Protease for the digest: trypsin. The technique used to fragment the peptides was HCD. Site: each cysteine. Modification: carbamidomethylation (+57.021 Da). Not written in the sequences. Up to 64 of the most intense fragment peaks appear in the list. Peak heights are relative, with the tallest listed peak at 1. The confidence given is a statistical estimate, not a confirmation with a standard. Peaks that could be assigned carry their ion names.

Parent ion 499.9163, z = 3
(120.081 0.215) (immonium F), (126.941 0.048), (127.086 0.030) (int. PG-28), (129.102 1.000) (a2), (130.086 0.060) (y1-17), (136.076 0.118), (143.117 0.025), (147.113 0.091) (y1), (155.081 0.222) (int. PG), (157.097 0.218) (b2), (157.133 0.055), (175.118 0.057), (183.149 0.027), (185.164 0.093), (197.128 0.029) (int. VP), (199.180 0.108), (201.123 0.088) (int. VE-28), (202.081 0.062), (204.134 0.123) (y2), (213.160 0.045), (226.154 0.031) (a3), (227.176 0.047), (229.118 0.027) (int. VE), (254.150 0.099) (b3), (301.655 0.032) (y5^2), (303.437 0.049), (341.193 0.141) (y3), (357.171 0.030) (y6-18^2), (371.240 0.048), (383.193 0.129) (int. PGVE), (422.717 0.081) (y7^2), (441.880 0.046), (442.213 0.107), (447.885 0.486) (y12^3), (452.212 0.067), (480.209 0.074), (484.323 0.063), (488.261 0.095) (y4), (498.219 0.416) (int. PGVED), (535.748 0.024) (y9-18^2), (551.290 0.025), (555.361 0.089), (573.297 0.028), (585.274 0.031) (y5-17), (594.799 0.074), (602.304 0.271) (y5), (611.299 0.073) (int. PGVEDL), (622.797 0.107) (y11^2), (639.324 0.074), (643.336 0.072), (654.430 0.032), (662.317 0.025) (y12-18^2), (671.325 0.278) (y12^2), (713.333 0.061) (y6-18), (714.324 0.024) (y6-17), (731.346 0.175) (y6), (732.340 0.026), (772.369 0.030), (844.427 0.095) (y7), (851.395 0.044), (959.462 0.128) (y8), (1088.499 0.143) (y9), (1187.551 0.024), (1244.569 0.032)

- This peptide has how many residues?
  14 residues in total.

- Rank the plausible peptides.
  GVPGVEDLENFHGK 99%